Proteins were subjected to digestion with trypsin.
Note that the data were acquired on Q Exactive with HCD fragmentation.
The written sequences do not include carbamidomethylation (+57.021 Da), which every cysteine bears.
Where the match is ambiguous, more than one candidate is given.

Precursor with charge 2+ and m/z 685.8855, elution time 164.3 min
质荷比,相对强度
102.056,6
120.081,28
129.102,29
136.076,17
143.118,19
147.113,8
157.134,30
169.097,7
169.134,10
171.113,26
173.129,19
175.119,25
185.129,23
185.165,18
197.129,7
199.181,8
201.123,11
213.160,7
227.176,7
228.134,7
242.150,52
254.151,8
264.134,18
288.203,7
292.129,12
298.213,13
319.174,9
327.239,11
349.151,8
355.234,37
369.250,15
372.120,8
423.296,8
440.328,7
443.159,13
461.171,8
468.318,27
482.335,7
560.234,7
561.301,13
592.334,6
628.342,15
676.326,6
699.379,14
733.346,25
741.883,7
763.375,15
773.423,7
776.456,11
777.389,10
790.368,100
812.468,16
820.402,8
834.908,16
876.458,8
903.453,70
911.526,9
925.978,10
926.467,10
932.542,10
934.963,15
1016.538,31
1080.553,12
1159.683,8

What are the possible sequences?
AVALLLGGDIEGSR - 0.99

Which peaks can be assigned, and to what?
imm(E) 102.056
a2 143.118
int AL-CO 157.134
b2 171.113
y1 175.119
int AL 185.129
int LL-CO 199.181
int LL 227.176
int LGG 228.134
b3 242.150
int ALL 298.213
y3 319.174
a4 327.239
b4 355.234
b5 468.318
y5 561.301
y6 676.326
y7 733.346
y8 790.368
y9 903.453
y10 1016.538

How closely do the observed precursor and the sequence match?
From the calculated m/z, 685.8855, an error of -0.1 ppm follows.

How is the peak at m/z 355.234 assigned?
The peak at m/z 355.234 belongs to b4, i.e. the first 4 residues (AVAL), charge 1+.